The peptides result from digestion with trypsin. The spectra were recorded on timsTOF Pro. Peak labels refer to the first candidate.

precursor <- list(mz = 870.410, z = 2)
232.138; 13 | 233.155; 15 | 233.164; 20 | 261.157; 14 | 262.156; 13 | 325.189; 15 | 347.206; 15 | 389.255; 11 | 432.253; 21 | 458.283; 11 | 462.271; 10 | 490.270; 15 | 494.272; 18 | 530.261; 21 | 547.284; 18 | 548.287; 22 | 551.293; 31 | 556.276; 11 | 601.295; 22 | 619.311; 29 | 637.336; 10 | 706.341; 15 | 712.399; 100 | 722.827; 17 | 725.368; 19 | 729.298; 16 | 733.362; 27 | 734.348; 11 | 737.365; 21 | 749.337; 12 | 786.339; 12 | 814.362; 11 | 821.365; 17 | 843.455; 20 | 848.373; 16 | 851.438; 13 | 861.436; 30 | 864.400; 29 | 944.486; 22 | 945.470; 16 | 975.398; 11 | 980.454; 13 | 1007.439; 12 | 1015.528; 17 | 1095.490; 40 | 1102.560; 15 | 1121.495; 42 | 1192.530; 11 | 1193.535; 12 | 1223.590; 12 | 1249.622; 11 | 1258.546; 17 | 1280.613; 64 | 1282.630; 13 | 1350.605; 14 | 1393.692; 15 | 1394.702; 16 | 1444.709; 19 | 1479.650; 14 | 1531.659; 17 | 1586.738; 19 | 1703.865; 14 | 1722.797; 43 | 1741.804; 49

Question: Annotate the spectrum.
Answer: 232.138 -> y(2)+ +GR; 432.253 -> y(4)+ +SL; 547.284 -> y(5)+ +D; 733.362 -> y(6)+ +W; 864.400 -> y(7)+ +M; 1121.495 -> y(9)+ +EQ; 1192.530 -> y(10)+ +A; 1350.605 -> y(12)+ +GT; 1479.650 -> y(13)+ +E; 261.157 -> b(2)+ +LF; 619.311 -> b(6)+; 1007.439 -> b(9)+ +EQM; 1193.535 -> b(10)+ +W; 530.261 -> b(5)-H2O+; 601.295 -> b(6)-H2O+; 233.164 -> a(2)+

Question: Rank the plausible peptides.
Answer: LFEGTAEQMWDSLGR [0.99]
Probable co-eluting peptide: QTLFFSATMPPEITR (2+, m/z 869.95): 637.336 -> b(5)+; 712.399 -> y(6)+; 944.486 -> y(8)+; 1249.622 -> y(11)+